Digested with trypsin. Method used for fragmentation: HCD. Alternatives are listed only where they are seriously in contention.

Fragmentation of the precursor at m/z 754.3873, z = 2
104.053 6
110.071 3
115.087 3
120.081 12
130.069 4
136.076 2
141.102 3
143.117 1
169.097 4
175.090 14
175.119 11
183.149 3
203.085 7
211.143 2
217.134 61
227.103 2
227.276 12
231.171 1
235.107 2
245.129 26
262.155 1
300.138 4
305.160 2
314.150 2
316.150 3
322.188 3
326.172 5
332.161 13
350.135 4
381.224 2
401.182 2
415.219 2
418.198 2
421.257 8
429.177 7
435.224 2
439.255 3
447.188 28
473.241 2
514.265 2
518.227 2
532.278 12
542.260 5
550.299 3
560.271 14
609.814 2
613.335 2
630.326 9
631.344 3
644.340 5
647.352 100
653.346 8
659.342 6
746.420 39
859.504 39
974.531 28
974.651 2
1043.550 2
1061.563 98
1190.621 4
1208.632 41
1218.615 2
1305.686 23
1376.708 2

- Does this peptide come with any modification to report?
  Nope.

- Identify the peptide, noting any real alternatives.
  MAPFSDLVPEVFR 0.99

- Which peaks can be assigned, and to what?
  - immonium M, 104.05
- immonium F, 120.08
- internal AP-CO, 141.10
- internal AP, 169.10
- a2, 175.09
- y1, 175.12
- b2, 203.09
- internal PF-CO, 217.13
- internal PE, 227.10
- internal FS, 235.11
- internal PF, 245.13
- b3, 300.14
- y2-NH3, 305.16
- internal PFS-H2O, 314.15
- internal SDL, 316.15
- y2, 322.19
- internal VPE, 326.17
- internal PFS, 332.16
- internal FSD, 350.14
- internal SDLV, 415.22
- y3, 421.26
- internal LVPE, 439.26
- internal PFSD, 447.19
- internal PEVF, 473.24
- y4, 550.30
- internal PFSDL, 560.27
- y5-NH3, 630.33
- y11-H2O^2, 644.34
- y5, 647.35
- y11^2, 653.35
- internal PFSDLV, 659.34
- y6, 746.42
- y7, 859.50
- y8, 974.53
- y9-H2O, 1043.55
- y9, 1061.56
- y10-H2O, 1190.62
- y10, 1208.63
- y11, 1305.69

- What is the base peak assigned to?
  The signal at m/z 647.352 is annotated y5: the last 5 residues (PEVFR), charge 1+.

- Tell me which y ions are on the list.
  y1, y2, y3, y4, y5, y6, y7, y8, y9, y10 and y11.